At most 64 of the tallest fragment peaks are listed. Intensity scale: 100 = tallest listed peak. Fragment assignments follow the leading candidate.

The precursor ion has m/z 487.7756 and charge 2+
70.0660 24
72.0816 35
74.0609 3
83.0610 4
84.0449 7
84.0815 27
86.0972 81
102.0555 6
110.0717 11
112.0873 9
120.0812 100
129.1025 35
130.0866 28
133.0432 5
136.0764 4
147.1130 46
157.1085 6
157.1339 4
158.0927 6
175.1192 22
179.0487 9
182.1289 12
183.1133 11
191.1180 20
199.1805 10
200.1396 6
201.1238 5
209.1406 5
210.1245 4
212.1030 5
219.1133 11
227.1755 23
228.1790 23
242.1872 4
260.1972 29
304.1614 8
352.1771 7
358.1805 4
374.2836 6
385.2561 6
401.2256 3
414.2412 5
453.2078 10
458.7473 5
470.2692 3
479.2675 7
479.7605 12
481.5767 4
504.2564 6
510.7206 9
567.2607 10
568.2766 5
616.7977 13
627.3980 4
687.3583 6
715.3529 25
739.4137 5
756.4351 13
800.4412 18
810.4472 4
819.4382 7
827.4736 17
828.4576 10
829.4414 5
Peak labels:
147.1130 → y1
260.1972 → y2
627.3980 → y5
756.4351 → y6
827.4736 → y7
414.2412 → y7^2
219.1133 → b2
504.2564 → b4
715.3529 → b6
358.1805 → b6^2
129.1025 → y1-18
130.0866 → y1-17
242.1872 → y2-18
739.4137 → y6-17
810.4472 → y7-17
191.1180 → a2
687.3583 → a6
212.1030 → internal PN
70.0660 → immonium P
84.0449 → immonium E-18
84.0815 → immonium K-17
86.0972 → immonium L/I
102.0555 → immonium E
112.0873 → immonium R-17
120.0812 → immonium F
Proposed sequence: FAERPNIK, probability 99%
Modifications: none; Molecular formula: C44H71N13O12; Error: +2.2 ppm; Explained intensity: 59%; Neutral mass: 973.537 Da

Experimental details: The enzyme used for digestion was trypsin. Note that fragmentation was by HCD.